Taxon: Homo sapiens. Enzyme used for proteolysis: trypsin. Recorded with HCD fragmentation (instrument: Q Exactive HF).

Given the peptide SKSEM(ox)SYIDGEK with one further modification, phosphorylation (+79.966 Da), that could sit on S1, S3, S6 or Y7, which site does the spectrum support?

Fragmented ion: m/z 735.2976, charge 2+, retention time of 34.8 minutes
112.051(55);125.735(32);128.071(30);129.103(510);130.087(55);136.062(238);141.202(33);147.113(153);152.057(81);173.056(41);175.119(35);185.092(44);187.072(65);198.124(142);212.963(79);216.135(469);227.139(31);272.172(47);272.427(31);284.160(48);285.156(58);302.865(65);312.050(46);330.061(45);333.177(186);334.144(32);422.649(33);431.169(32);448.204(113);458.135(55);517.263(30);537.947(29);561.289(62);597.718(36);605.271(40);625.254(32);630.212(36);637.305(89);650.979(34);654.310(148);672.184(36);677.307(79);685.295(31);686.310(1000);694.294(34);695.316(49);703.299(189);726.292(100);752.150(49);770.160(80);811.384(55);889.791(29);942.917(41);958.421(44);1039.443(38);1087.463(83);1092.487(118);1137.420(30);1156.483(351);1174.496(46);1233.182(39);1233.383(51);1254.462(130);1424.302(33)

The residue carrying it is S3: SKS(ph)EM(ox)SYIDGEK. Localization to S3 is in line with b2 at 216.135 and y10 at 1254.462; localization to S1 is not. Evidence: y7 at 811.384, y8 at 958.421 and y9 at 1087.463. Fits S3. Does not fit S6. A fit to y7 at 811.384, y8 at 958.421 and y9 at 1087.463 is obtained with S3 and not with Y7.

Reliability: very likely
Annotation: 129.10 (y1-H2O), 130.09 (y1-NH3), 147.11 (y1), 173.06 (int DG), 187.07 (int GE), 198.12 (b2-H2O), 216.14 (b2), 285.16 (b3-H3PO4), 333.18 (y3), 448.20 (y4), 561.29 (y5), 597.72 (b10++), 686.31 (precursor-H3PO4++), 703.30 (precursor-CH4SO++), 726.29 (precursor-H2O++), 811.38 (y7), 958.42 (y8), 1039.44 (b9-H3PO4), 1087.46 (y9), 1137.42 (b9), 1156.48 (y10-H3PO4), 1254.46 (y10)